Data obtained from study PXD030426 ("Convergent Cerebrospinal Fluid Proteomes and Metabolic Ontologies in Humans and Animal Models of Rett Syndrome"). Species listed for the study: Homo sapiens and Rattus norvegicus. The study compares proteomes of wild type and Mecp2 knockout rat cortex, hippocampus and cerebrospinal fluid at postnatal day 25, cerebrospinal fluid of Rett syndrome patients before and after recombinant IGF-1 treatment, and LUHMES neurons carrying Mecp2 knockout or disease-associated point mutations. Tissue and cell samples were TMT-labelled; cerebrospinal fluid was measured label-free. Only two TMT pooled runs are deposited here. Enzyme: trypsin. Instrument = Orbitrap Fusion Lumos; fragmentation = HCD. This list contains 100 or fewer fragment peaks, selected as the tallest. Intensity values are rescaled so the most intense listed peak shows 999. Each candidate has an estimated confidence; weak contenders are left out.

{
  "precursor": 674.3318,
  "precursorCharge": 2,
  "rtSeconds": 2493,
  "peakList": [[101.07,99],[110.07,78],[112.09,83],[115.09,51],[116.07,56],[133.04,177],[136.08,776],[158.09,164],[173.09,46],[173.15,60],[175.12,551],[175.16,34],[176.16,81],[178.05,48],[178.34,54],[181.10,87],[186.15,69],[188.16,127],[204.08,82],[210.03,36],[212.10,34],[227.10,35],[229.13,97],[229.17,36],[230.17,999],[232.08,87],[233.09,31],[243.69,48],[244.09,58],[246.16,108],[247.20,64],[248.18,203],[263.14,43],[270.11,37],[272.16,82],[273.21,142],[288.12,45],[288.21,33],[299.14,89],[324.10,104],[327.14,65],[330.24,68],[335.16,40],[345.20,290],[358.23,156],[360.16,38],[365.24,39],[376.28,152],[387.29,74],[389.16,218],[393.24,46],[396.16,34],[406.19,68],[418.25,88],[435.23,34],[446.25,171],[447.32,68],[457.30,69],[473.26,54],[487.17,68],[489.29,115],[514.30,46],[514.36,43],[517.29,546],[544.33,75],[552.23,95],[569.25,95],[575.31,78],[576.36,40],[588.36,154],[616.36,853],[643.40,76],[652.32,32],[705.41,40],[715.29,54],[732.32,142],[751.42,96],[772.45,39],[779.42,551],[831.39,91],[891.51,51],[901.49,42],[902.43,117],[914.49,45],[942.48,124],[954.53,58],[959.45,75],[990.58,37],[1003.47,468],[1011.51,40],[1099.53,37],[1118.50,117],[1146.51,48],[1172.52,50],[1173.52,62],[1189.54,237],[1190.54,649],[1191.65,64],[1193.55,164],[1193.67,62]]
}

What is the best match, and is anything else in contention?
[+229.1629]-DTAVYYC[+57.0215]AR (confidence 99%)

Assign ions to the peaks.
112.09 imm(R-NH3)
133.04 imm(C(cam))
136.08 imm(Y)
158.09 y1-NH3
173.09 TA internal
175.12 y1
204.08 C[+57.0215]A-CO internal
229.13 y2-NH3
230.17 whole tag
232.08 C[+57.0215]A internal
246.16 y2
263.14 VY internal
272.16 TAV internal
299.14 YY-CO internal
324.10 YC[+57.0215] internal
327.14 YY internal
345.20 b1
389.16 y3-NH3
406.19 y3
418.25 a2
435.23 TAVY internal
446.25 b2
487.17 YYC[+57.0215] internal
489.29 a3
517.29 b3
552.23 y4-NH3
569.25 y4
588.36 a4
616.36 b4
715.29 y5-NH3
732.32 y5
751.42 a5
779.42 b5
831.39 y6
902.43 y7
914.49 a6
942.48 b6
1003.47 y8

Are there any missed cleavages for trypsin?
Missed cleavages: none.

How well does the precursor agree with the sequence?
The calculated m/z is 674.3319, so the error is -0.1 ppm.

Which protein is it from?
Immunoglobulin heavy variable 6-1 (IGHV6-1, A0A0B4J1U7, Homo sapiens), residues 113 to 121; number of other genes with the same peptide: 40.

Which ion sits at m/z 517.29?
m/z 517.29 is labelled b3, which refers to the first 3 residues (DTA), charge 1+.